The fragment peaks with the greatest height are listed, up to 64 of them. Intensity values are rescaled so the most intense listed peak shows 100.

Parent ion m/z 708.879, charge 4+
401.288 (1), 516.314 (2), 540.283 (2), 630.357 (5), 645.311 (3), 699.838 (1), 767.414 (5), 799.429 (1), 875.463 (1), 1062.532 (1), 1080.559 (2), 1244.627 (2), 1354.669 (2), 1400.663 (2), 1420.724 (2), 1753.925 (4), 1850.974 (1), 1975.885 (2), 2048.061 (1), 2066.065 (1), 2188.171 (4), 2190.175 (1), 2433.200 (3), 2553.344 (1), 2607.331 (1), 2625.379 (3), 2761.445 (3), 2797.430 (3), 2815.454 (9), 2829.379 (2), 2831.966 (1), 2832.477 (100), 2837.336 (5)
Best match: AHAHLDTGRREPWLLPSQHNDIIR - 90%
Molecular formula: C124H194N42O35
Monoisotopic mass: 2831.4692 Da
Matched intensity: 77%
Organism: Homo sapiens
Measured neutral mass: 2831.487 Da
Explained peaks: y3+ (401.288); y4+ (516.314); y9++ (540.283); y5+ (630.357); b6+ (645.311); y6+ (767.414); y22+++ (875.463); y9-NH3+ (1062.532); b11+ (1244.627); b15+ (1753.925); b16+ (1850.974); b18-H2O+ (2048.061); b18+ (2066.065); y18+ (2188.171); y21+ (2553.344); y23+ (2761.445); prec+ (2832.477)

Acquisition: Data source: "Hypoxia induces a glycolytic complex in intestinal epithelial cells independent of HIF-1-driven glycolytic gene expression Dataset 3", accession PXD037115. Sample: Homo sapiens. The sample: strain: Caco-2; material: cells. Protease used: trypsin. These spectra were measured on Q Exactive. Fragment peaks have been charge-reduced to 1+ wherever their charge could be determined.